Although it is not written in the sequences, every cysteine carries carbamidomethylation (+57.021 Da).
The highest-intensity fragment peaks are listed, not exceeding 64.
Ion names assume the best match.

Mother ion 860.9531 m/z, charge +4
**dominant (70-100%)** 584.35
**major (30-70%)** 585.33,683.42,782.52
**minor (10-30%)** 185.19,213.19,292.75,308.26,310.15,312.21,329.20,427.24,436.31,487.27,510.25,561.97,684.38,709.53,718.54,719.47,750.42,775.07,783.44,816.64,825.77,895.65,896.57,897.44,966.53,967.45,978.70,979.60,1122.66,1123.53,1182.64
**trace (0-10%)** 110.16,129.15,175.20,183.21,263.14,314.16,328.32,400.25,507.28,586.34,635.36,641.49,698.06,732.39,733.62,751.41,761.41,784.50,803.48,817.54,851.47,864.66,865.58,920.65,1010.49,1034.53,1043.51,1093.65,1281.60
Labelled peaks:
  175.20 y1
  329.20 y3
  400.25 y4
  487.27 y5
  584.35 y6
  292.75 y6²⁺
  683.42 y7
  782.52 y8
  895.65 y9
  213.19 b2
  750.42 b7
  920.65 b9
  1122.66 b11
  561.97 b11²⁺
  718.54 b14²⁺
  775.07 b15²⁺
  825.77 b16²⁺
  1043.51 b20²⁺
  312.21 y3-NH3
  732.39 b7-H2O
  816.64 b16-H2O²⁺
  185.19 a2
  110.16 H immonium
  585.33 y6+i
  684.38 y7+i
  751.41 b7+i
  783.44 y8+i
  1123.53 b11+i
Candidate sequences:
1) VLSANKHGLSDPSEITPPIQAQDM[Oxidation]IVVPSAPGR	firm, 99%
PTMs: oxidation on M24 | Formula: C149H246N42O49S | Protein match: Myomesin 2 (Myom2, Q14BI5) | Protein positions: 585-617 | Taxon: Mus musculus | Precursor neutral mass: 3439.783 Da

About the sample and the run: Material from Mus musculus was analysed. The protein sample was treated with trypsin for digestion. Fragment m/z values are accurate only to about 0.5.